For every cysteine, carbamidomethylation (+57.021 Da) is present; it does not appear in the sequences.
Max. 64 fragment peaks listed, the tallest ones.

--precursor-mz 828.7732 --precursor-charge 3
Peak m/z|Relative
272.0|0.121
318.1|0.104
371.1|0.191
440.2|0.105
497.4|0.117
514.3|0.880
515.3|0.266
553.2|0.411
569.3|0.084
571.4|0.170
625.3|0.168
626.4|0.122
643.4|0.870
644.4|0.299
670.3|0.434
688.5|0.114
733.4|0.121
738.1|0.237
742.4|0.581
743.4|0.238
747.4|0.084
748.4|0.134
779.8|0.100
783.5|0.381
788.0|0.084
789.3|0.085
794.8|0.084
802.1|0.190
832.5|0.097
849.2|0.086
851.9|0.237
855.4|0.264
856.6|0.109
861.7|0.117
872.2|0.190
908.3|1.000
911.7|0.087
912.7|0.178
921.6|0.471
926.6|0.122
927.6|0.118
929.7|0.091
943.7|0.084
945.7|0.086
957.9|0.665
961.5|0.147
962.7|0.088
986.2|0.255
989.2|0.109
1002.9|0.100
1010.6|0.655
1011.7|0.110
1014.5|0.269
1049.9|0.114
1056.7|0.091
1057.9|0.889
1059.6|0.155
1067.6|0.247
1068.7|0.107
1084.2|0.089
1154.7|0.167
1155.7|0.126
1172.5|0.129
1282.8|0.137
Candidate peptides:
- (fo)-DGAVSLVINLGSGAFEAIVEPVNGK (confidence 85%)
Mods: formylation on the N-terminus; Precursor mass error: +2.8 ppm; Share of listed intensity explained: 77%; Observed mass: 2483.298 Da; Residues the ladder does not order: D1-A3, S5-L6, G13-A14, F15-E16, P21-V22, N23-K25
Assignments: 272.0 -> b3, 318.1 -> y3, 371.1 -> b4, 440.2 -> b5-H2O, 514.3 -> y5, 515.3 -> y5 isotope, 553.2 -> b6-H2O, 571.4 -> b6, 625.3 -> y6-H2O, 643.4 -> y6, 644.4 -> y6 isotope, 670.3 -> b7, 738.1 -> y15++, 742.4 -> y7, 743.4 -> y7 isotope, 783.5 -> b8, 794.8 -> y16++, 855.4 -> y8, 856.6 -> y8 isotope, 872.2 -> b18++, 908.3 -> y18++, 912.7 -> b19-H2O++, 921.6 -> b19++, 926.6 -> y9, 957.9 -> y19++, 986.2 -> b20++, 1010.6 -> b10, 1011.7 -> b10 isotope, 1057.9 -> y21++, 1067.6 -> b11, 1068.7 -> b11 isotope, 1084.2 -> b22++, 1154.7 -> b12, 1155.7 -> b12 isotope, 1282.8 -> b14

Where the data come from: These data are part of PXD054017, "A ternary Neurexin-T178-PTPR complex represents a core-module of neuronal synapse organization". Species listed for the study: Mus musculus and Rattus norvegicus. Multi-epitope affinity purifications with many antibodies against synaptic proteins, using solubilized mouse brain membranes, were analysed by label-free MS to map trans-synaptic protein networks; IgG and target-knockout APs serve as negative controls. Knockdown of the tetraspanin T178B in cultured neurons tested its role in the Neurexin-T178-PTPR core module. Protease for the digest: trypsin. Frag. method: CID. Fragments were measured at unit resolution, so match them within 0.5 m/z.